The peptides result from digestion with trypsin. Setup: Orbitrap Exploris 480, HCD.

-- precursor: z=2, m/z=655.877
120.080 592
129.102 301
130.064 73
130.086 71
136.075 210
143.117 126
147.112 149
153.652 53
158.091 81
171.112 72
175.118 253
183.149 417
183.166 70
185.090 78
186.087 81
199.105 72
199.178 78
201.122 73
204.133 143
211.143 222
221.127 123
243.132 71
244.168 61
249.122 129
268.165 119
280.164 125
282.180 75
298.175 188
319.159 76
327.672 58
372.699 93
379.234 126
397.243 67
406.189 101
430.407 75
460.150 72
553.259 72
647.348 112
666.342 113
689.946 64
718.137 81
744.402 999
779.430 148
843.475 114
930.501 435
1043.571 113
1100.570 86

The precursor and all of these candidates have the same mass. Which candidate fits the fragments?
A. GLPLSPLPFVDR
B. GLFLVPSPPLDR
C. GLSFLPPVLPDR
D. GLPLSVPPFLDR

GLPLSVPPFLDR (D). Count of matched b and y ions: 6 for A, 2 for B, 2 for C and 9 for D.

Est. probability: 0.99
Fragment matches:
175.12 → y1
647.35 → y5
744.40 → y6
372.70 → y6^2
843.48 → y7
930.50 → y8
1043.57 → y9
171.11 → b2
268.17 → b3
158.09 → y1-NH3
143.12 → a2
183.15 → int. LP-CO
201.12 → int. LS
211.14 → int. LP
280.16 → int. PLS-H2O
298.18 → int. PLS
397.24 → int. PLSV
120.08 → imm(F)